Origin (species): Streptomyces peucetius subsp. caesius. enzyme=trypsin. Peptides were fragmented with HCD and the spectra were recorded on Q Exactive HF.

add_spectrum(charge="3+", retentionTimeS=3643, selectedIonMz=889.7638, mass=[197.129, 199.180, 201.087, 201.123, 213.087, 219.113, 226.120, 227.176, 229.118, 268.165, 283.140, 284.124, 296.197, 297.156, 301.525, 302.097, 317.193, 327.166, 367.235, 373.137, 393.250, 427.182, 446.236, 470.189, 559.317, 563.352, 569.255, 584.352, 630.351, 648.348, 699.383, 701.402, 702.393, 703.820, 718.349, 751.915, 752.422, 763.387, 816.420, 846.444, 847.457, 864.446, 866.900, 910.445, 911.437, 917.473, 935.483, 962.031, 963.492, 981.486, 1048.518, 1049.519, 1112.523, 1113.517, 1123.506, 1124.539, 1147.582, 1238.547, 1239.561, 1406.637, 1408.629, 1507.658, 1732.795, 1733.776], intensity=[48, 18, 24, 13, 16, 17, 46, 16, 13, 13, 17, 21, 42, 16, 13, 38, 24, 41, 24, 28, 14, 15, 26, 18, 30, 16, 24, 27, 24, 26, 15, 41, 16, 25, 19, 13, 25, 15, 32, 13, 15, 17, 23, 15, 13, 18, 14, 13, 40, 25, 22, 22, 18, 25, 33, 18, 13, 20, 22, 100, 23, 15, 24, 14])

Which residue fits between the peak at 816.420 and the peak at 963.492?
The distance between the peaks is 147.072, which fits the residue mass of phenylalanine (F), 147.068.

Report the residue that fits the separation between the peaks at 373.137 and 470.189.
A residue mass of 97.053, that of proline (P), matches the observed gap of 97.052.

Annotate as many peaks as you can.
y3 +AAR 317.193 | y4 +E 446.236 | y5 +L 559.317 | y6 +A 630.351 | y7 +A 701.402 | y8 +D 816.420 | y9 +F 963.492 | y10 +C[+57.0215] 1123.506 | y11 +D 1238.547 | y13 +PA 1406.637 | y13^2 703.820 | y16 +PQT 1732.795 | y16^2 866.900 | b3 +N[+0.9840]GE 302.097 | b4 +A 373.137 | b5 +P 470.189 | b6 +V 569.255 | b9 +PVV 864.446 | b10 +A 935.483 | b9-H2O 846.444 | b10-H2O 917.473 | int. PV 197.129 | int. EA 201.087 | int. PQ 226.120 | int. APV 268.165 | int. PAD 284.124 | int. VPV 296.197 | int. APQ 297.156 | int. PQT 327.166 | int. PVVA 367.235 | int. PVPV 393.250 | int. PVPVVA 563.352

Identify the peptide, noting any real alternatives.
N[+0.9840]GEAPVPVVAPQTPADC[+57.0215]FDAALEAAR (confident, 98%)

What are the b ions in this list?
b3, b4, b5, b6, b9 and b10.

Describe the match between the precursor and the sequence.
theoretical_mz=889.7622; error=+1.9 ppm.

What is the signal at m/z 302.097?
Ion: b3. m/z: 302.097. Corresponds to the first 3 residues (NGE), charge 1+.